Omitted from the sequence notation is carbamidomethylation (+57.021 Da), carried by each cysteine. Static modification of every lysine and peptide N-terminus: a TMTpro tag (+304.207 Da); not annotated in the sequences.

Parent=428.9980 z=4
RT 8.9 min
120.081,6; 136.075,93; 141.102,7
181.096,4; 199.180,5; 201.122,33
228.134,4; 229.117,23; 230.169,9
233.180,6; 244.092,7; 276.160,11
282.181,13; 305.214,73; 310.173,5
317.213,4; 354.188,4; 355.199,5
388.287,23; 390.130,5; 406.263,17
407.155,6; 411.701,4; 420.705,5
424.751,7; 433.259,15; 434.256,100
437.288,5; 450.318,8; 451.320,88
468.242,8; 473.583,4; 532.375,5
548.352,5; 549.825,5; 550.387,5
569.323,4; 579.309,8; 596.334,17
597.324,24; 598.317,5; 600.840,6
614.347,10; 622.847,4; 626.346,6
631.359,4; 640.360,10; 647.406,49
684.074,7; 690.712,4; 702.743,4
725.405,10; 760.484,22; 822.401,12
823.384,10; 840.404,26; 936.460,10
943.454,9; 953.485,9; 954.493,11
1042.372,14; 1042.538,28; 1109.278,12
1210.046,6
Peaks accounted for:
136.075	immonium Y
201.122	internal DL-CO
229.117	internal DL
244.092	internal QD
305.214	whole tag
310.173	internal LN[Ammonia-loss]V
406.263	a1
407.155	internal YQD
434.256	b1
437.288	y5²⁺
451.320	y1
532.375	y2-H2O
549.825	y7-H2O²⁺
550.387	y2
569.323	a2
579.309	b2-H2O
597.324	b2
631.359	y8-H2O²⁺
640.360	y8²⁺
647.406	y3
760.484	y4
822.401	b4-H2O
823.384	b4-NH3
840.404	b4
936.460	b5-NH3
953.485	b5
954.493	b5 M+1
What it could be: {"EYQDLLN[Ammonia-loss]VK": 0.75, "anything else": 0.25}
Measured neutral mass: 1711.963 Da

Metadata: The sample originates from Homo sapiens. Urea lysis, LysC/trypsin digestion, HLB desalting, TMT labelling with a pooled internal standard per batch, high-pH reversed-phase offline fractionation, nano C18 180-min gradient, data-dependent HCD MS/MS on Orbitrap Astral. Conditions of this sample: run type: fraction series; material: spinal cord tissue; extract: high-pH reversed-phase peptide fraction; fraction: 86. Protein cleavage by trypsin. The spectra come from Orbitrap Astral, and fragmentation was by HCD.